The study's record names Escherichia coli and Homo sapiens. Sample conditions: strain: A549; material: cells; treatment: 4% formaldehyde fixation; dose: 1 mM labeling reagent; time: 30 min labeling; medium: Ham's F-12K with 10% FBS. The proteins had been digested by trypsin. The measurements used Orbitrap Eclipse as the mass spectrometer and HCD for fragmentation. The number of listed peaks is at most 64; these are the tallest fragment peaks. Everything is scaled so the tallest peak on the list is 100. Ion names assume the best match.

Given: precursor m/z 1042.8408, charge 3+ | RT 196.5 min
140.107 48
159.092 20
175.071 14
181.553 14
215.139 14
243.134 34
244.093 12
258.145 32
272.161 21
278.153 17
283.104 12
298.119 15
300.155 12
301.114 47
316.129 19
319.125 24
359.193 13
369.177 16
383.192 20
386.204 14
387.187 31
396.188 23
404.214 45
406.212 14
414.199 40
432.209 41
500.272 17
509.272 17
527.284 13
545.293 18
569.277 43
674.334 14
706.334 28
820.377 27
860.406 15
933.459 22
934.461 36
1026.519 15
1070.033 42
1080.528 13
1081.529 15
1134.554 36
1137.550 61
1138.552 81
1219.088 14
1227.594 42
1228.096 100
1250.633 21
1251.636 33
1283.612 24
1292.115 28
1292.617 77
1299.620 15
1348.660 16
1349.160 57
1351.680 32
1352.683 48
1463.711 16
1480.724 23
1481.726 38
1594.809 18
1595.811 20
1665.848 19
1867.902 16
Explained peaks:
y9 isotope 1138.552
y9 1137.550
y11 isotope 1352.683
b4-H2O 301.114
a5 404.214
y4 569.277
b5 432.209
b5-H2O 414.199
y12 isotope 1481.726
y11 1351.680
SGL internal 258.145
K(+56.03)SD internal 387.187
y5 706.334
y6 820.377
b4 319.125
y12 1480.724
y7 933.459
y10 1250.633
TLG internal 272.161
imm. W 159.092
b6 545.293
y2 278.153
K(+56.03)SD-H2O internal 369.177
y8 isotope 1081.529
b8 860.406
y3 406.212
b7 674.334
b2 175.071
SK(+56.03)S internal 359.193
b6-H2O 527.284
y8 1080.528
b3-H2O 244.093
DAL internal 300.155
Rank 1: SSSGLLEWESK(+56.03)SDALETLGFLNHYQMK, probability 0.80
Neutral mass: 3125.501 Da